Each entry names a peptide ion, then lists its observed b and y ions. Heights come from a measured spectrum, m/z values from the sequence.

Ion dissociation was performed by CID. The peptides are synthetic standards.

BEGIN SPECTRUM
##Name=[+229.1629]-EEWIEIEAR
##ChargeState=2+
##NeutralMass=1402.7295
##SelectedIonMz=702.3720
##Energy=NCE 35
246.156 [30] (y2), 359.213 [13] (b1)
375.199 [2] (y3), 458.748 [1] (y7(2+))
488.255 [54] (b2), 617.325 [10] (y5)
674.335 [41] (b3), 730.409 [11] (y6)
787.419 [26] (b4), 916.489 [100] (y7)
1029.545 [24] (b6), 1045.531 [17] (y8)
1158.588 [52] (b7), 1229.625 [14] (b8)
END SPECTRUM

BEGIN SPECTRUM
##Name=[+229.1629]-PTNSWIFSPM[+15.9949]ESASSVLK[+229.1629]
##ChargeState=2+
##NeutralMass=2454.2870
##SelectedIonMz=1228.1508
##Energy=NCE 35
376.276 [1] (y1), 489.360 [2] (y2)
629.346 [2] (b4), 675.460 [1] (y4)
762.492 [1] (y5), 815.425 [5] (b5)
833.529 [1] (y6), 920.561 [2] (y7)
928.509 [7] (b6), 1075.577 [7] (b7)
1162.609 [7] (b8), 1196.639 [100] (y9)
1293.692 [3] (y10), 1380.724 [3] (y11)
1527.793 [3] (y12), 1640.877 [1] (y13)
END SPECTRUM

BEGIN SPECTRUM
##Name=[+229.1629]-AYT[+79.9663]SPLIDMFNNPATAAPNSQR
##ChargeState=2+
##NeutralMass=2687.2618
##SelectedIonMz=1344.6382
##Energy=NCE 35
464.271 [12] (b2), 504.252 [3] (y4)
563.784 [2] (y11(2+)), 601.305 [56] (y5)
620.805 [1] (y12(2+)), 645.285 [3] (b3)
672.342 [32] (y6), 694.339 [1] (y13(2+))
732.317 [8] (b4), 743.379 [22] (y7)
817.373 [6] (y15(2+)), 829.369 [4] (b5)
844.427 [33] (y8), 873.915 [1] (y16(2+))
915.464 [7] (y9), 930.457 [3] (y17(2+))
942.453 [9] (b6), 978.983 [3] (y18(2+))
1012.517 [77] (y10), 1022.499 [3] (y19(2+))
1055.538 [23] (b7), 1113.006 [6] (y20(2+))
1126.560 [48] (y11), 1170.565 [40] (b8)
1194.538 [4] (y21(2+)), 1240.603 [22] (y12)
1301.605 [15] (b9), 1387.671 [16] (y13)
1448.673 [7] (b10), 1518.712 [100] (y14)
1562.716 [9] (b11), 1633.739 [42] (y15)
1676.759 [18] (b12), 1746.823 [15] (y16)
1773.812 [1] (b13), 1844.849 [5] (b14)
1859.907 [4] (y17), 1945.897 [3] (b15)
1956.960 [38] (y18)
END SPECTRUM

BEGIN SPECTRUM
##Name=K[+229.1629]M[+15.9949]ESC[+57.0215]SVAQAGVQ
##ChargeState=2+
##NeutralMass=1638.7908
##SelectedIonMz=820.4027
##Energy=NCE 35
303.166 [2] (y3), 374.203 [5] (y4)
484.723 [2] (b6(2+)), 502.262 [6] (y5)
505.301 [2] (b2), 534.257 [3] (b7(2+))
569.775 [3] (b8(2+)), 573.299 [8] (y6)
633.805 [7] (b9(2+)), 634.343 [5] (b3)
669.323 [23] (b10(2+)), 672.367 [3] (y7)
697.834 [25] (b11(2+)), 721.375 [5] (b4)
747.368 [100] (b12(2+)), 759.400 [7] (y8)
881.406 [2] (b5), 968.438 [1] (b6)
1006.462 [1] (y10), 1067.506 [17] (b7)
1135.505 [1] (y11), 1138.543 [12] (b8)
1266.602 [19] (b9), 1337.639 [10] (b10)
1394.661 [3] (b11), 1493.729 [1] (b12)
END SPECTRUM

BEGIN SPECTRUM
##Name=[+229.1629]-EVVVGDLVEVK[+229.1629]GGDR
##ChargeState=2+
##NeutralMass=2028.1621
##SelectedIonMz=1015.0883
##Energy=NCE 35
359.213 [25] (b1), 404.189 [4] (y4)
458.281 [41] (b2), 557.350 [53] (b3)
601.359 [12] (y9(2+)), 656.418 [32] (b4)
658.872 [2] (y10(2+)), 687.383 [4] (y11(2+))
713.440 [10] (b5), 736.917 [4] (y12(2+))
761.447 [11] (y5), 786.451 [4] (y13(2+))
813.498 [9] (b11(2+)), 828.466 [100] (b6)
835.986 [21] (y14(2+)), 842.008 [2] (b12(2+))
860.515 [31] (y6), 870.519 [1] (b13(2+))
928.032 [71] (b14(2+)), 941.551 [18] (b7)
989.558 [18] (y7), 1040.619 [15] (b8)
1088.626 [14] (y8), 1169.661 [22] (b9)
1201.710 [92] (y9), 1268.730 [7] (b10)
1316.737 [12] (y10), 1373.759 [52] (y11)
1472.827 [35] (y12), 1571.895 [17] (y13)
1625.988 [6] (b11), 1670.964 [13] (y14)
1683.009 [1] (b12), 1740.031 [1] (b13)
1855.058 [29] (b14)
END SPECTRUM

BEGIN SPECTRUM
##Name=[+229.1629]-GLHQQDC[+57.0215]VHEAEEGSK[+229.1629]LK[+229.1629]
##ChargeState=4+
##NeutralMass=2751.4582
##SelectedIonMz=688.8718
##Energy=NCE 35
287.192 [3] (b1), 333.200 [6] (b4(2+))
376.276 [9] (y1), 397.230 [8] (b5(2+))
400.276 [9] (b2), 423.812 [6] (y3(2+))
440.603 [1] (y8(3+)), 454.743 [24] (b6(2+))
467.328 [5] (y4(2+)), 478.565 [2] (b10(3+))
489.360 [22] (y2), 495.839 [20] (y5(2+))
502.244 [1] (b11(3+)), 529.303 [35] (y10(3+))
534.758 [26] (b7(2+)), 537.335 [24] (b3)
545.258 [2] (b12(3+)), 560.361 [28] (y6(2+))
562.326 [6] (y11(3+)), 584.293 [14] (b8(2+))
588.272 [6] (b13(3+)), 607.279 [2] (b14(3+))
615.670 [28] (y12(3+)), 624.882 [39] (y7(2+))
636.290 [7] (b15(3+)), 652.822 [36] (b9(2+))
654.012 [8] (y13(3+)), 660.400 [100] (y8(2+))
665.393 [16] (b4), 717.343 [26] (b10(2+))
724.922 [76] (y9(2+)), 739.384 [5] (y15(3+))
752.862 [15] (b11(2+)), 755.376 [9] (b16(3+))
785.071 [11] (y16(3+)), 793.452 [98] (b5)
817.383 [15] (b12(2+)), 822.765 [3] (y17(3+))
842.985 [15] (y11(2+)), 846.618 [3] (y3)
881.904 [14] (b13(2+)), 908.479 [23] (b6)
910.415 [3] (b14(2+)), 923.001 [19] (y12(2+))
953.931 [18] (b15(2+)), 980.514 [12] (y13(2+))
990.671 [3] (y5), 1044.543 [5] (y14(2+))
1068.509 [5] (b7), 1119.714 [2] (y6)
1167.578 [16] (b8), 1248.756 [1] (y7)
END SPECTRUM